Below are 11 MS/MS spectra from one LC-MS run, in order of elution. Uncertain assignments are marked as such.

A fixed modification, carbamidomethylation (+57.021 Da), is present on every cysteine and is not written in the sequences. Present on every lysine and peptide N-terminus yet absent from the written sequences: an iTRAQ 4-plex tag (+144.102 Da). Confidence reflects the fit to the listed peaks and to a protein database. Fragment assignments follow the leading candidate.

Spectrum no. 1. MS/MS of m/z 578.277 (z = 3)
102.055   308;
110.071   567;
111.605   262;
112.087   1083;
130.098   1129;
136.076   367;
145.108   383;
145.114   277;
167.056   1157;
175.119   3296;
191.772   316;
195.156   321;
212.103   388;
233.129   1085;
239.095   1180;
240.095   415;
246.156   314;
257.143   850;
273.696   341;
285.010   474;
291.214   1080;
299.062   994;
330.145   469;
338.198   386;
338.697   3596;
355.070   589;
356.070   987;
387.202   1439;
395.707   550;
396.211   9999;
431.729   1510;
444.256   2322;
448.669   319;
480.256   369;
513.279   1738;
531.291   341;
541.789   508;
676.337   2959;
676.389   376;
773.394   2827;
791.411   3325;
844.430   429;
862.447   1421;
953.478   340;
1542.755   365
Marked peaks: 175.119: y(1) +R, 246.156: y(2) +A, 444.256: y(4) +PT, 676.389: b(4), 338.697: b(4)²⁺, 791.411: b(5) +D, 396.211: b(5)²⁺, 862.447: b(6) +A, 431.729: b(6)²⁺, 480.256: b(7)²⁺ +P, 513.279: y(5)-H3PO4, 257.143: y(5)-H3PO4²⁺, 676.337: y(6)-H3PO4, 387.202: b(5)-H2O²⁺, 112.087: Imm-R-NH3, 136.076: Imm-Y, 145.108: intact tag
First choice: KGSDDAPYS(+79.97)PTAR
Confidence in the match: very strong
Organism: Mus musculus
Residues whose order the peaks leave open: K1-D4, Y8-S9, P10-T11

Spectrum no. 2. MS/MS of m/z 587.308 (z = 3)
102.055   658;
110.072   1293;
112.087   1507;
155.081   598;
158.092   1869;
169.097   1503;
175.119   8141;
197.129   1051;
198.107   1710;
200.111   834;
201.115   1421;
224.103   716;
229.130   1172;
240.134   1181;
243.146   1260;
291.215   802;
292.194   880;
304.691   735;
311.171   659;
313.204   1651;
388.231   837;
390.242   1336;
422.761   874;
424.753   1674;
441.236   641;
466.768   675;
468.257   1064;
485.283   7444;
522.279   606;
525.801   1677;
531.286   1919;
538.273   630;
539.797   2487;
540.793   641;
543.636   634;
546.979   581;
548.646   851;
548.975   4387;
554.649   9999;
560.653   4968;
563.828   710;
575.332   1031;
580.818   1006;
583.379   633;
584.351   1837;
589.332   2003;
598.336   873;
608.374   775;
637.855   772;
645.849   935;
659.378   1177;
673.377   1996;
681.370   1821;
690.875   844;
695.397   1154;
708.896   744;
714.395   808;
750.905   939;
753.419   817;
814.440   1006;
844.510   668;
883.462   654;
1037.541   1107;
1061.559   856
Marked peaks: 175.119: y(1) +R, 388.231: y(4) +AAA, 485.283: y(5) +P, 243.146: y(5)²⁺, 584.351: y(6) +V, 814.440: y(8) +TE, 313.204: b(4)²⁺, 390.242: b(6)²⁺ +PG, 158.092: y(1)-NH3, 229.130: y(2)-NH3, 468.257: y(5)-NH3, 883.462: y(9)-H3PO4, 1037.541: y(11)-H3PO4, 645.849: y(13)-H3PO4²⁺, 681.370: y(14)-H3PO4²⁺, 608.374: b(4)-NH3, 304.691: b(4)-NH3²⁺, 424.753: b(7)-H3PO4²⁺, 539.797: b(9)-H3PO4²⁺, 589.332: b(10)-H3PO4²⁺, 637.855: b(11)-H3PO4²⁺, 673.377: b(12)-H3PO4²⁺, 708.896: b(13)-H3PO4²⁺, 554.649: prec-H3PO4³⁺, 155.081: int. PG, 169.097: int. AP, 197.129: int. VP, 240.134: int. PAA, 311.171: int. PAAA, 102.055: Imm-E, 112.087: Imm-R-NH3
First choice: RAPRPGS(+79.97)TEVPAAAR
Confidence in the match: very strong
Residues whose order the peaks leave open: R1-R4, P5-G6, T8-E9

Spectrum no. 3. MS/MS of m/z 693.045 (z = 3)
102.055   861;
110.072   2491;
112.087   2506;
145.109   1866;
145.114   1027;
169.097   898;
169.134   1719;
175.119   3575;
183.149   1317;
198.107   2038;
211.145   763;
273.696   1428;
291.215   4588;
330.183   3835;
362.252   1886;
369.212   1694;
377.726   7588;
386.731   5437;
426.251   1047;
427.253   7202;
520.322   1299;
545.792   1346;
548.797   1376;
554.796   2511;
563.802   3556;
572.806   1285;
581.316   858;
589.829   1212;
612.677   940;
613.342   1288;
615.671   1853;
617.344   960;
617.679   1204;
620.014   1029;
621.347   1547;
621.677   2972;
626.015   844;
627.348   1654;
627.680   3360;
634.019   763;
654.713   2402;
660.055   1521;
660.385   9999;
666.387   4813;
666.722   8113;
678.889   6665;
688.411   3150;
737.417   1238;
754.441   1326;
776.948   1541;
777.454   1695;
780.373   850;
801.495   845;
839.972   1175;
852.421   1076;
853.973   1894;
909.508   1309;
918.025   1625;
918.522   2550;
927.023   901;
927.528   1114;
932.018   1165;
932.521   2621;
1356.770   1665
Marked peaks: 291.215: y(1) +K, 362.252: y(2) +A, 520.322: y(4) +SA, 688.411: y(6) +PA, 801.495: y(7) +L, 1356.770: y(13), 678.889: y(13)²⁺, 776.948: y(15)²⁺ +PV, 839.972: y(17)-H3PO4²⁺, 427.253: b(3)-H3PO4, 589.829: b(11)-H3PO4²⁺, 660.385: prec-H3PO4³⁺, 369.212: int. LPAS, 112.087: Imm-R-NH3, 145.109: intact tag, 777.454: y(15)²⁺ M+1
First choice: RGS(+79.97)PVPASSGRLPASAAK
Confidence in the match: strong
Organism: Mus musculus
Residues whose order the peaks leave open: R1-S3, P4-V5, P6-R11, P13-A14, S15-A16

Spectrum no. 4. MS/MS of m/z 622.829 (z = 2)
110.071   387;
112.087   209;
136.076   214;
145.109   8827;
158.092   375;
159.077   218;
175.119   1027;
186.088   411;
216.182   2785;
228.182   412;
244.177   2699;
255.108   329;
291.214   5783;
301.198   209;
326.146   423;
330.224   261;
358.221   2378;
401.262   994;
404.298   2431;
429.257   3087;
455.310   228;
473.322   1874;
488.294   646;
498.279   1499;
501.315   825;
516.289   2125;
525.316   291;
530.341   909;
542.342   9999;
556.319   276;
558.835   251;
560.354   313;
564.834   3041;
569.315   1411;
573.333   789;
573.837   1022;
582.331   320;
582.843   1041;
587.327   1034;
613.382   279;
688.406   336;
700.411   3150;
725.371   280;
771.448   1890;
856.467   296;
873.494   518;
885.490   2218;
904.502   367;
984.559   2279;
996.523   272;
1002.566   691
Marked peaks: 291.214: y(1) +K, 404.298: y(2) +L, 244.177: b(1) +V, 358.221: b(2) +N, 429.257: b(3) +A, 516.289: b(4) +S, 587.327: b(5) +A, 473.322: y(3)-H3PO4, 560.354: y(4)-H3PO4, 498.279: b(4)-H2O, 569.315: b(5)-H2O, 856.467: b(8)-H3PO4, 216.182: a(1), 330.224: a(2), 401.262: a(3), 488.294: a(4), 573.837: prec-H3PO4²⁺, 158.092: int. NA-CO, 159.077: int. AS, 186.088: int. NA, 145.109: intact tag
First choice: VNASASS(+79.97)LK
Confidence in the match: strong
Other candidates: VNASAS(+79.97)SLK (very weak)
Organism: Mus musculus
Residues whose order the peaks leave open: S6-S7

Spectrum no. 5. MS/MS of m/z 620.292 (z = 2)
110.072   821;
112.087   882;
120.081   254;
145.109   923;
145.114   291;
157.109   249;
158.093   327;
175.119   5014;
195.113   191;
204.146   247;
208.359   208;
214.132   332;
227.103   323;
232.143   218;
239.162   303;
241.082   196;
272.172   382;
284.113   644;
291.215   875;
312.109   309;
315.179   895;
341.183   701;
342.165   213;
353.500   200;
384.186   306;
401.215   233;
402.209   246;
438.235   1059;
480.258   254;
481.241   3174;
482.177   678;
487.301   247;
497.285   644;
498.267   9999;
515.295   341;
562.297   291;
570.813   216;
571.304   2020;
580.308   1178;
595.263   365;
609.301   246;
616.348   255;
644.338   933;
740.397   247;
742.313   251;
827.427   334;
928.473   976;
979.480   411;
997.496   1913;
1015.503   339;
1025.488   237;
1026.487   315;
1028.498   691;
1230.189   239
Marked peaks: 175.119: y(1) +R, 401.215: y(3) +PE, 498.267: y(4) +P, 740.397: y(6) +LE, 827.427: y(7) +S, 928.473: y(8) +T, 312.109: b(1) +S(+79.97), 742.313: b(5), 157.109: y(1)-H2O, 158.093: y(1)-NH3, 384.186: y(3)-NH3, 480.258: y(4)-H2O, 481.241: y(4)-NH3, 609.301: y(5)-H2O, 315.179: b(2)-H3PO4, 402.209: b(3)-H3PO4, 482.177: b(3)-H2O, 515.295: b(4)-H3PO4, 595.263: b(4)-H2O, 644.338: b(5)-H3PO4, 284.113: a(1), 571.304: prec-H3PO4²⁺, 195.113: int. PP, 227.103: int. EP, 112.087: Imm-R-NH3, 145.109: intact tag
First choice: S(+79.97)TSLEPPER
Confidence in the match: very strong
Organism: Mus musculus
Residues whose order the peaks leave open: L4-E5, P7-E8

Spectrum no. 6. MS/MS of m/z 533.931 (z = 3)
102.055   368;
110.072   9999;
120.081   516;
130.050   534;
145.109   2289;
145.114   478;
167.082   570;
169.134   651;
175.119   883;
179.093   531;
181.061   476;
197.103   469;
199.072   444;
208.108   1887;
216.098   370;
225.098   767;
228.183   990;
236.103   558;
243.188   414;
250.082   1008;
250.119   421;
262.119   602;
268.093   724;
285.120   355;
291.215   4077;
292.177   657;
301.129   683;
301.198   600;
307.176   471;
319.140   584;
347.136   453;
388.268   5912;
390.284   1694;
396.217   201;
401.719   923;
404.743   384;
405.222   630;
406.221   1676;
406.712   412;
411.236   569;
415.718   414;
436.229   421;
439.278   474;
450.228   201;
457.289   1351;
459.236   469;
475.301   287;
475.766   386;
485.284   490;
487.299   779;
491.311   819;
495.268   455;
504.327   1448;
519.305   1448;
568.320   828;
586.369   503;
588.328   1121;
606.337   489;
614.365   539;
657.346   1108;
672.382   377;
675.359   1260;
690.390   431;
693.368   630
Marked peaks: 291.215: y(1) +K, 388.268: y(2) +P, 292.177: b(1) +F, 406.221: b(2) +N, 519.305: b(3) +L, 606.337: b(4) +S, 693.368: b(5) +S, 415.718: b(6)²⁺ +H, 459.236: b(7)²⁺ +S, 457.289: y(3)-H3PO4, 672.382: y(5)-H3PO4, 405.222: y(6)-H3PO4²⁺, 588.328: b(4)-H2O, 675.359: b(5)-H2O, 406.712: b(6)-H2O²⁺, 450.228: b(7)-H2O²⁺, 491.311: a(3), 197.103: int. SH-CO, 216.098: int. SQ, 225.098: int. SH, 110.072: Imm-H, 120.081: Imm-F, 145.109: intact tag
First choice: FNLSSHSQS(+79.97)PK
Confidence in the match: weak
Other candidates: FNLSSHS(+79.97)QSPK (very weak)
Organism: Mus musculus

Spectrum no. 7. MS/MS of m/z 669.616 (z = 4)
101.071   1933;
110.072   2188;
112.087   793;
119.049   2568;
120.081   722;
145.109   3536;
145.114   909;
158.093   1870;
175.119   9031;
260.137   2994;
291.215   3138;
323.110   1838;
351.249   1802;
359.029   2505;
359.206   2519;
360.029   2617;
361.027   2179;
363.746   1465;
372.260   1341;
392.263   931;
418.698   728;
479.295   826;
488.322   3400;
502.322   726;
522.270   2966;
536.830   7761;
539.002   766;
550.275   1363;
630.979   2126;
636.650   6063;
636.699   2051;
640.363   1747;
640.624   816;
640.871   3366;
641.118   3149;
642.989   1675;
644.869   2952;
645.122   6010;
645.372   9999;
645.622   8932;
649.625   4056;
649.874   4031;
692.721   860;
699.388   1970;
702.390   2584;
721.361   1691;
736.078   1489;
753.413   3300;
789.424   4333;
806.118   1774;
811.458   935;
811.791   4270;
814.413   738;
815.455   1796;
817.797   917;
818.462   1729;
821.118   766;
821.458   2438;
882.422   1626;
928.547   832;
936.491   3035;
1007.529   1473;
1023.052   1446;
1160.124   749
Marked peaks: 175.119: y(1) +R, 702.390: y(6), 789.424: y(7) +S, 936.491: y(8) +F, 1007.529: y(9) +A, 640.363: y(10)²⁺ +K, 753.413: y(12)²⁺ +PE, 372.260: b(4)²⁺, 502.322: b(6)²⁺ +PY, 158.093: y(1)-NH3, 363.746: b(4)-NH3²⁺, 536.830: b(7)-H3PO4²⁺, 649.874: b(9)-H3PO4²⁺, 645.122: prec-H3PO4⁴⁺, 101.071: Imm-Q, 112.087: Imm-R-NH3, 120.081: Imm-F, 145.109: intact tag, 645.372: prec-H3PO4⁴⁺ M+1, 645.622: prec-H3PO4⁴⁺ M+2
First choice: LGKRPYS(+79.97)PEKAFSSNQVVR
Confidence in the match: very strong
Organism: Mus musculus
Residues whose order the peaks leave open: L1-R4, P5-Y6, P8-E9, S14-V18

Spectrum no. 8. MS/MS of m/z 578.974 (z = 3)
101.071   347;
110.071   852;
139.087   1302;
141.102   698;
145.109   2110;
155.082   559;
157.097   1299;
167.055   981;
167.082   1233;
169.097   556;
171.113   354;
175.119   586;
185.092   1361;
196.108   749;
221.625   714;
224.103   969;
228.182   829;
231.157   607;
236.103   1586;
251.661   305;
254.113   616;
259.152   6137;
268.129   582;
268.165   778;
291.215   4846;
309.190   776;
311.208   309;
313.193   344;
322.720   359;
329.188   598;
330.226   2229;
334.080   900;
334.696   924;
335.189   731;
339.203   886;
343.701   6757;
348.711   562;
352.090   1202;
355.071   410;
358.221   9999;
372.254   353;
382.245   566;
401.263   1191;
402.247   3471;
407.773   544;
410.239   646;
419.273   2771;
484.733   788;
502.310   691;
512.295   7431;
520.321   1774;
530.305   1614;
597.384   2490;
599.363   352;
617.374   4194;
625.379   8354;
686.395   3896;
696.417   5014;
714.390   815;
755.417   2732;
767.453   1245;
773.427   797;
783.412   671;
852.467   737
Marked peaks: 291.215: y(1) +K, 419.273: y(2) +Q, 520.321: y(3) +T, 617.374: y(4) +P, 309.190: y(4)²⁺, 484.733: y(7)²⁺ +PSS(+79.97), 259.152: b(1) +N, 358.221: b(2) +V, 512.295: b(4) +PG, 625.379: b(5) +L, 696.417: b(6) +A, 767.453: b(7) +A, 401.263: y(2)-H2O, 402.247: y(2)-NH3, 502.310: y(3)-H2O, 251.661: y(3)-H2O²⁺, 599.363: y(4)-H2O, 686.395: y(5)-H3PO4, 343.701: y(5)-H3PO4²⁺, 773.427: y(6)-H3PO4, 231.157: a(1), 330.226: a(2), 597.384: a(5), 141.102: int. AP-CO, 155.082: int. PG, 157.097: int. PS-CO, 167.082: int. PS-H2O, 169.097: int. AP, 171.113: int. GL, 185.092: int. PS, 268.165: int. PGL, 334.080: int. PSS(+79.97)-H2O, 339.203: int. PGLA, 352.090: int. PSS(+79.97), 410.239: int. PGLAA, 101.071: Imm-Q, 145.109: intact tag
First choice: NVPGLAAPSS(+79.97)PTQK
Confidence in the match: strong
Other candidates: NVPGLAAPS(+79.97)SPTQK (very weak)
Organism: Mus musculus
Residues whose order the peaks leave open: P3-G4, P8-S10

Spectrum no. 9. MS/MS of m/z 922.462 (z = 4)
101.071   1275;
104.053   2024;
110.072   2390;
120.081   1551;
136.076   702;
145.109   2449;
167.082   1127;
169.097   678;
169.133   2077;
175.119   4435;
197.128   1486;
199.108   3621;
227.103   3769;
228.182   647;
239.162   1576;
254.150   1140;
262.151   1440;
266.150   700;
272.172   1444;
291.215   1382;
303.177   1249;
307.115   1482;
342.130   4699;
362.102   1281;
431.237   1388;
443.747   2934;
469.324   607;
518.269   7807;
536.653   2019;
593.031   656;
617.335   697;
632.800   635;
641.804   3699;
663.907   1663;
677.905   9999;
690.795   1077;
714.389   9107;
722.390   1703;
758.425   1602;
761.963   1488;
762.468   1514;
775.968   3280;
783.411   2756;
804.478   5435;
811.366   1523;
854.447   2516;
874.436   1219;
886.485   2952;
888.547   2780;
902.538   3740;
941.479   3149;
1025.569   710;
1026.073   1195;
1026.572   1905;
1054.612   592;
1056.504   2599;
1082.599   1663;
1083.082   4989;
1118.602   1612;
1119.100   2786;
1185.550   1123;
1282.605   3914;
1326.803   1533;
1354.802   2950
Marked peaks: 175.119: y(1) +R, 303.177: y(2) +Q, 431.237: y(3) +Q, 518.269: y(4) +S, 617.335: y(5) +V, 714.389: y(6) +P, 690.795: y(12)²⁺, 758.425: b(5), 886.485: b(6) +Q, 443.747: b(6)²⁺, 1082.599: b(8) +PV, 1354.802: b(9) +K, 677.905: b(9)²⁺, 775.968: b(11)²⁺ +PV, 804.478: b(12)²⁺ +G, 536.653: b(12)³⁺, 902.538: b(14)²⁺ +PV, 1025.569: b(16)²⁺ +MD, 1083.082: b(17)²⁺ +D, 722.390: b(17)³⁺, 1118.602: b(18)²⁺ +A, 783.411: y(7)-H3PO4, 854.447: y(8)-H3PO4, 941.479: y(9)-H3PO4, 1056.504: y(10)-H3PO4, 1185.550: y(11)-H3PO4, 1282.605: y(12)-H3PO4, 641.804: y(12)-H3PO4²⁺, 1054.612: a(8), 1326.803: a(9), 169.097: int. AP, 169.133: int. PV-CO, 197.128: int. PV, 199.108: int. PE-CO, 227.103: int. PE, 254.150: int. PVG, 342.130: int. PED, 362.102: int. MDD, 469.324: int. PVK, 101.071: Imm-Q, 104.053: Imm-M, 145.109: intact tag, 1026.073: b(16)²⁺ M+1, 1026.572: b(16)²⁺ M+2, 1119.100: b(18)²⁺ M+1
First choice: LRQSEQPVKPVGPVMDDAAPEDSAS(+79.97)PVSQQR
Confidence in the match: very strong
Residues whose order the peaks leave open: L1-E5, P7-V8, P10-V11, P13-V14, M15-D16, P20-S25

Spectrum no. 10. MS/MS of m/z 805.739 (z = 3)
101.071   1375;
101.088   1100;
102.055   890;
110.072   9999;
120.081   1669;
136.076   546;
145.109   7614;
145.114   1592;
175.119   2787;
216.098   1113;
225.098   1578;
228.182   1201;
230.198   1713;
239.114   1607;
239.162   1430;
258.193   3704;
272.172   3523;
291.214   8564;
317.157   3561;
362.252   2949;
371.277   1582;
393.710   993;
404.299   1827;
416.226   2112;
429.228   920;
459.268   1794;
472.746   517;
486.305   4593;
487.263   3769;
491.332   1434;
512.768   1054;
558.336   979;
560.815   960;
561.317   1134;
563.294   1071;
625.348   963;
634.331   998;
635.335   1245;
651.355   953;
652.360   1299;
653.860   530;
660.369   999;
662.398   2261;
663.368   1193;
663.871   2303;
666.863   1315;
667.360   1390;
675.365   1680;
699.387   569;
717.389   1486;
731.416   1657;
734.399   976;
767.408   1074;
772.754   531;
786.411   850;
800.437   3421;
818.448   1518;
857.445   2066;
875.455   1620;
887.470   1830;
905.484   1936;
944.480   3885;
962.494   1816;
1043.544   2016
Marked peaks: 291.214: y(1) +K, 404.299: y(2) +L, 491.332: y(3) +S, 662.398: y(5) +GN, 258.193: b(1) +L, 371.277: b(2) +I, 486.305: b(3) +D, 660.369: b(5) +SS, 717.389: b(6) +G, 875.455: b(8) +SA, 962.494: b(9) +S, 731.416: y(6)-H3PO4, 818.448: y(7)-H3PO4, 905.484: y(8)-H3PO4, 699.387: b(6)-H2O, 786.411: b(7)-H2O, 857.445: b(8)-H2O, 944.480: b(9)-H2O, 1043.544: b(10)-H2O, 230.198: a(1), 216.098: int. GSA, 225.098: int. HS, 239.114: int. TH, 110.072: Imm-H, 145.109: intact tag
First choice: LIDSSGSASVLTHSSS(+79.97)GNSLK
Confidence in the match: strong
Other candidates: LIDSSGSASVLTHSS(+79.97)SGNSLK (very weak)
Organism: Mus musculus
Residues whose order the peaks leave open: S7-A8, V10-S16, G17-N18

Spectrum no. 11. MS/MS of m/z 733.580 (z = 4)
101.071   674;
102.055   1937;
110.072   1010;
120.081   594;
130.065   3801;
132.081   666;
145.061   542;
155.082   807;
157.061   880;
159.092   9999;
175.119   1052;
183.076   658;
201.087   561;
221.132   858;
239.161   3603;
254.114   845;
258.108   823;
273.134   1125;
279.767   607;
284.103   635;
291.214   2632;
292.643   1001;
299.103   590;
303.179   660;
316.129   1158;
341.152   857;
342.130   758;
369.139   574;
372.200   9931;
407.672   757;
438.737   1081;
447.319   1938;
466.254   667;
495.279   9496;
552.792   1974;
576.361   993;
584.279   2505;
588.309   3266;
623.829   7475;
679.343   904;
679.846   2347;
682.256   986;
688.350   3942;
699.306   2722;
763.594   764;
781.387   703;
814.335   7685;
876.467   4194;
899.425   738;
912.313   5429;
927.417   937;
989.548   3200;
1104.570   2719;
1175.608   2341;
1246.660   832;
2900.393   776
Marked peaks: 291.214: y(1) +K, 447.319: y(2) +R, 576.361: y(3) +E, 876.467: y(6) +GNE, 438.737: y(6)²⁺, 989.548: y(7) +L, 495.279: y(7)²⁺, 1104.570: y(8) +D, 552.792: y(8)²⁺, 1175.608: y(9) +A, 588.309: y(9)²⁺, 1246.660: y(10) +A, 623.829: y(10)²⁺, 688.350: y(11)²⁺ +E, 781.387: y(12)²⁺ +W, 303.179: b(2) +SA, 682.256: b(5) +S(+79.97)PD, 912.313: b(7) +DD, 679.343: y(11)-H2O²⁺, 679.846: y(11)-NH3²⁺, 372.200: b(3)-H3PO4, 584.279: b(5)-H3PO4, 699.306: b(6)-H3PO4, 814.335: b(7)-H3PO4, 927.417: b(8)-H3PO4, 145.061: int. GS, 183.076: int. EA-H2O, 201.087: int. EA, 258.108: int. AAD, 316.129: int. WE, 102.055: Imm-E, 159.092: Imm-W
First choice: SAS(+79.97)PDDDLGSSNWEAADLGNEERK
Confidence in the match: very strong
Organism: Mus musculus
Residues whose order the peaks leave open: S1-A2, S3-D5, L8-N12, G19-E21

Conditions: The specimen is from Mus musculus. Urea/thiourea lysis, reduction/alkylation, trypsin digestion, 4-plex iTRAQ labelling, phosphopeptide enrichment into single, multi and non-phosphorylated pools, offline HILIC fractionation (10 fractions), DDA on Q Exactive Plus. Conditions of this sample: material: primary astrocytes; extract: singly phosphorylated peptides; fraction: 2. Proteolytic enzyme: trypsin.